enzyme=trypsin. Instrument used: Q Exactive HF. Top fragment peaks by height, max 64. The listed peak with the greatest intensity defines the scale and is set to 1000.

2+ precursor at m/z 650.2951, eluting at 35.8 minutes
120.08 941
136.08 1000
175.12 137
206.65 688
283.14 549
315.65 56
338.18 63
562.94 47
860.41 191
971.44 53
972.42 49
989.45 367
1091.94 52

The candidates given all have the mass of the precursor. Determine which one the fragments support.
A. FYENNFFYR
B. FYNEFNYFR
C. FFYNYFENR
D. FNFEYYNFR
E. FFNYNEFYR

A. Counting the matched b and y ions gives 4 for A, 2 for B, 2 for C, 1 for D and 2 for E.

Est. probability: 0.99
Fragment assignments:
| m/z | ion |
|---|---|
| 120.08 | F immonium |
| 136.08 | Y immonium |
| 175.12 | y1 |
| 283.14 | a2 |
| 338.18 | y2 |
| 860.41 | y6 |
| 971.44 | y7-H2O |
| 972.42 | y7-NH3 |
| 989.45 | y7 |